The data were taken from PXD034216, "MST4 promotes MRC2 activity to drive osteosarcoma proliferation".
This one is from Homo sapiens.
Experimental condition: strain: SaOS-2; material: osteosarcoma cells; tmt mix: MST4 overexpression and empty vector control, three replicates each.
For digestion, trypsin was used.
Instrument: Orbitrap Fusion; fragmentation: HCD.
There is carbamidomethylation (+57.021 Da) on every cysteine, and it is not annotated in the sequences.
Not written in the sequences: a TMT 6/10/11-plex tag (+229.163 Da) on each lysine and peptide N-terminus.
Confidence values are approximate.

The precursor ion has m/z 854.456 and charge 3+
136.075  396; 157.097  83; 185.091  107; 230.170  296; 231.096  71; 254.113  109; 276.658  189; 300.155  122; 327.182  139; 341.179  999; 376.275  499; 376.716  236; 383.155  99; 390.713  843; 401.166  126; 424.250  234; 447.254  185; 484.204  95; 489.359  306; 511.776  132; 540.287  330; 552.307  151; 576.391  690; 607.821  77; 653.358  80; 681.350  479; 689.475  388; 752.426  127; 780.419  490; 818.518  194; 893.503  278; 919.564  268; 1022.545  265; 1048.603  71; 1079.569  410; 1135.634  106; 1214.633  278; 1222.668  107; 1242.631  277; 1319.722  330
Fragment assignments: y1 +K at 376.28 | y2 +L at 489.36 | y3 +S at 576.39 | y4 +L at 689.48 | y5 +E at 818.52 | y6 +T at 919.56 | y7 +E at 1048.60 | y8 +S at 1135.63 | y9 +S at 1222.67 | y10 +P at 1319.72 | b2 +GH at 424.25 | b3 +Q at 552.31 | b3 2+ at 276.66 | b4 +E at 681.35 | b4 2+ at 341.18 | b5 +V at 780.42 | b5 2+ at 390.71 | b6 +L at 893.50 | b6 2+ at 447.25 | b7 +E at 1022.55 | b7 2+ at 511.78 | b8 +G at 1079.57 | b8 2+ at 540.29 | b9 +Y at 1242.63 | a4 at 653.36 | a5 at 752.43 | a9 at 1214.63 | internal PS-CO at 157.10 | internal PS at 185.09 | internal ET at 231.10 | internal LEG at 300.16 | internal PSSE at 401.17 | Y immonium at 136.08 | whole tag at 230.17
Proposed sequence: GHQEVLEGYPSSETELSLK
Assignment confidence: almost certain
Other contenders: none
Calculated mass: 2560.3426 Da
Bonds covered: 17 of 18
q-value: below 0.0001
Source protein: Ankyrin repeat domain-containing protein 50 (ANKRD50, Q9ULJ7)
Residues: 1389-1407
Organism: Homo sapiens
Observed mass: 2560.346 Da
Residues the ladder does not order: G1-H2